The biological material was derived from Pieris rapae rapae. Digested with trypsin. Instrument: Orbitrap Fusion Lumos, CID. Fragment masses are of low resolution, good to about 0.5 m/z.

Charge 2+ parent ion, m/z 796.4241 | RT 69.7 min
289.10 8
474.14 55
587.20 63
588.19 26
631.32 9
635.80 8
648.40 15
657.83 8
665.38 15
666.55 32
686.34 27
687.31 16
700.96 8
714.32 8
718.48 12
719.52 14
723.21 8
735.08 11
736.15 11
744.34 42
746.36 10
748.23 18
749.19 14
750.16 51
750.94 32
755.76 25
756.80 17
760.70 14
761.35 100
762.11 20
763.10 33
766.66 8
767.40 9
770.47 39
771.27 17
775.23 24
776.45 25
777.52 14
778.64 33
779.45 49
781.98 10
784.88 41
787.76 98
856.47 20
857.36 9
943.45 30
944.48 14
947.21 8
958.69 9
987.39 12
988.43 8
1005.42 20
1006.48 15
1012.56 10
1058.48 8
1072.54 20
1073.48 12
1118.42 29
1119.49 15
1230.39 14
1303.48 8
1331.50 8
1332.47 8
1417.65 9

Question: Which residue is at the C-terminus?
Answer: R, arginine.

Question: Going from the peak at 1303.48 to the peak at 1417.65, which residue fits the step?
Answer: They sit 114.17 apart, and that matches asparagine (N) (residue mass 114.04).

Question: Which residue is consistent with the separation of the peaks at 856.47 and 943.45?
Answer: That is a gap of 86.98, so it matches serine (S) (residue mass 87.03).

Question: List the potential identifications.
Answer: FLTGTESGLVINANR, almost certain

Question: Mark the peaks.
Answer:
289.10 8 y2+
474.14 55 y4+
587.20 63 y5+
588.19 26 y5+ M+1
631.32 9 b6-H2O+
635.80 8 n/a
648.40 15 n/a
657.83 8 n/a
665.38 15 n/a
666.55 32 y13++
686.34 27 y6+
687.31 16 n/a
700.96 8 n/a
714.32 8 n/a
718.48 12 n/a
719.52 14 n/a
723.21 8 n/a
735.08 11 n/a
736.15 11 b7+
744.34 42 n/a
746.36 10 n/a
748.23 18 n/a
749.19 14 n/a
750.16 51 n/a
750.94 32 n/a
755.76 25 n/a
756.80 17 n/a
760.70 14 n/a
761.35 100 n/a
762.11 20 n/a
763.10 33 n/a
766.66 8 n/a
767.40 9 n/a
770.47 39 n/a
771.27 17 n/a
775.23 24 b8-H2O+
776.45 25 n/a
777.52 14 n/a
778.64 33 n/a
779.45 49 n/a
781.98 10 n/a
784.88 41 n/a
787.76 98 precursor-H2O++
856.47 20 y8+
857.36 9 y8+ M+1
943.45 30 y9+
944.48 14 y9+ M+1
947.21 8 n/a
958.69 9 n/a
987.39 12 b10-H2O+
988.43 8 b10-H2O+ M+1
1005.42 20 b10+
1006.48 15 b10+ M+1
1012.56 10 n/a
1058.48 8 n/a
1072.54 20 y10+
1073.48 12 y10+ M+1
1118.42 29 b11+
1119.49 15 b11+ M+1
1230.39 14 n/a
1303.48 8 b13+
1331.50 8 y13+
1332.47 8 y13+ M+1
1417.65 9 b14+

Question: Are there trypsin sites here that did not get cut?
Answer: None were missed.

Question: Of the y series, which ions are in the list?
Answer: y2, y4, y5, y6, y8, y9, y10 and y13.

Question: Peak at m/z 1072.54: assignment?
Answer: m/z 1072.54 = y10+; the last 10 residues (ESGLVINANR), charge 1+.

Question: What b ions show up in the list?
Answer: b7, b10, b11, b13 and b14.